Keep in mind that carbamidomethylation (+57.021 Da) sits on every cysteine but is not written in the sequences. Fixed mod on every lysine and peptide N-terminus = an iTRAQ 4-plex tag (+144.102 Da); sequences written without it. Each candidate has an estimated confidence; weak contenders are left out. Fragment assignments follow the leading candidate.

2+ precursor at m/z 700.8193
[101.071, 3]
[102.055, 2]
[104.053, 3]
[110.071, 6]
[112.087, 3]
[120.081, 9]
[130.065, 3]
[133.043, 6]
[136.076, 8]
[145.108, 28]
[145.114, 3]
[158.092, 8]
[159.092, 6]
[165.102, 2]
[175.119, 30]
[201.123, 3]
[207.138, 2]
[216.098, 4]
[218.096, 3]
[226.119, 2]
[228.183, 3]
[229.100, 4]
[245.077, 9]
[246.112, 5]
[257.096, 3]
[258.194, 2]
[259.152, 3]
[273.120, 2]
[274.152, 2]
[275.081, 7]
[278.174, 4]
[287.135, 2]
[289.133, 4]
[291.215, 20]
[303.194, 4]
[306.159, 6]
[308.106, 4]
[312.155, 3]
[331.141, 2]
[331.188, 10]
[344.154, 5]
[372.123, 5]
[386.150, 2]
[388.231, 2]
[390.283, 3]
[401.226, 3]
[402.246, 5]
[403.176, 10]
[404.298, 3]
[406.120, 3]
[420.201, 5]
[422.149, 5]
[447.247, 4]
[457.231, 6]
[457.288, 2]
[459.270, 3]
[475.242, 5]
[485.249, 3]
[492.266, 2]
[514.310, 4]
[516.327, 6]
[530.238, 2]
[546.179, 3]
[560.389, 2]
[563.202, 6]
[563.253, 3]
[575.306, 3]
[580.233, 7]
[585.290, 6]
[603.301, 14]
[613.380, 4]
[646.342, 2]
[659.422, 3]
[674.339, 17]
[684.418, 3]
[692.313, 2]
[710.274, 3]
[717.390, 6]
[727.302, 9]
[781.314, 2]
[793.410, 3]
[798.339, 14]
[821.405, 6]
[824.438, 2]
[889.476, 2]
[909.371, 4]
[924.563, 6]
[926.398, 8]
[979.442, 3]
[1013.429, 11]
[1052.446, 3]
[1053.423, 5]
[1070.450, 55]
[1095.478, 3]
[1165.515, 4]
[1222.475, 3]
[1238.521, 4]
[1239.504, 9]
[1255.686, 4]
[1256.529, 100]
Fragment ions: 175.12: y1+ +R, 306.16: y2+ +M, 420.20: y3+ +N, 580.23: y4+ +C, 727.30: y5+ +F, 798.34: y6+ +A, 926.40: y7+ +Q, 1013.43: y8+ +S, 1070.45: y9+ +G, 331.19: b1+ +W, 475.24: b3+ +GS, 603.30: b4+ +Q, 674.34: b5+ +A, 821.41: b6+ +F, 1095.48: b8+ +CN, 158.09: y1-NH3+, 289.13: y2-NH3+, 403.18: y3-NH3+, 563.20: y4-NH3+, 710.27: y5-NH3+, 781.31: y6-NH3+, 909.37: y7-NH3+, 1052.45: y9-H2O+, 1053.42: y9-NH3+, 457.23: b3-H2O+, 585.29: b4-H2O+, 303.19: a1+, 447.25: a3+, 575.31: a4+, 646.34: a5+, 793.41: a6+, 692.31: p-NH3++, 216.10: internal SQ, 273.12: internal GSQ, 275.08: internal CN, 287.14: internal SQA, 308.11: internal FC, 344.15: internal GSQA, 406.12: internal CNM, 422.15: internal FCN, 101.07: imm(Q), 104.05: imm(M), 112.09: imm(R-NH3), 120.08: imm(F), 133.04: imm(C(cam)), 159.09: imm(W), 145.11: intact tag
Candidates:
#1 WGSQAFCNMR, firm, 99%
Mods: only the fixed ones
Monoisotopic mass: 1399.6247 Da
Intensity explained: 55%
Protein's organism: Mus musculus
Measured neutral mass: 1399.624 Da

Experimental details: In terms of species, the sample is from Mus musculus. Recorded for this sample: material: sperm; itraq mix: Cmtm4 knockout and wild type. Cleaved with trypsin. The mass spectrometer used for acquisition was Q Exactive.